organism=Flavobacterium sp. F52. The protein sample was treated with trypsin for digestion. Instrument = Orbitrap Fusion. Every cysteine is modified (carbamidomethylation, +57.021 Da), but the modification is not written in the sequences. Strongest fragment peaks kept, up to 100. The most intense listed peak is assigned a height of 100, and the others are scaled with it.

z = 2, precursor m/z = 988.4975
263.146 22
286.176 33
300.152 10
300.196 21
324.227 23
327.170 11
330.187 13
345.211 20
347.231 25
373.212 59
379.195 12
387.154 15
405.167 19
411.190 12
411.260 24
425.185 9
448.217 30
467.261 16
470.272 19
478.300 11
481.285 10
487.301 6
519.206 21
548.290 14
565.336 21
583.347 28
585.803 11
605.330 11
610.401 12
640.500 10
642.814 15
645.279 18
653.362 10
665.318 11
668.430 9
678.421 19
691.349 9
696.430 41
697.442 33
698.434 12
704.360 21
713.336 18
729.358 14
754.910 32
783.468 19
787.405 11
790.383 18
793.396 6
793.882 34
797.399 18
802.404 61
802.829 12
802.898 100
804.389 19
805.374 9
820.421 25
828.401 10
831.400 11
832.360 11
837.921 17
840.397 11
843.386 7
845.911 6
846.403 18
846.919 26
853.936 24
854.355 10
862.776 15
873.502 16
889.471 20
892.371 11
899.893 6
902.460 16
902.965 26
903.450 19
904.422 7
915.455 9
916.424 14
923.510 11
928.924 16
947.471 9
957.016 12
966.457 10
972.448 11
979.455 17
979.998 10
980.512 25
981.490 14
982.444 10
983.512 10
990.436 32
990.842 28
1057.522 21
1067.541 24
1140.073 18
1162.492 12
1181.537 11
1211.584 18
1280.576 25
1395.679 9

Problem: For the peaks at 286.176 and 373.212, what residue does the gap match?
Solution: The match is serine (S): gap 87.036, residue mass 87.032.

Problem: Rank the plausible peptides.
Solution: {"TALSPIISGTMNWGVWDK": 0.99}

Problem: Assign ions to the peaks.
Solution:
ion	m/z
y14(2+)	802.404
b4	373.212
b7	696.430
y14-NH3(2+)	793.882
b3	286.176
y3	448.217
b6	583.347
y16(2+)+i	902.965
y11	1280.576
int LSPI	411.260
int PII	324.227
b6-H2O	565.336
a4	345.211
b8	783.468
b7-H2O	678.421
y6	790.383
y16(2+)	902.460
b10-H2O	923.510
precursor-NH3(2+)	979.998
y7	904.422
y14-H2O(2+)	793.396
y15(2+)	845.911

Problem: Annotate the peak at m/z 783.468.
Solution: The ion b8 accounts for m/z 783.468: the first 8 residues (TALSPIIS), charge 1+.

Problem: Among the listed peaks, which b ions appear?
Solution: b3, b4, b6, b7 and b8.

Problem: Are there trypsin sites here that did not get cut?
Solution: No missed cleavages.

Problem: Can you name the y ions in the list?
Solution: y3, y6, y7, y11, y14, y15 and y16.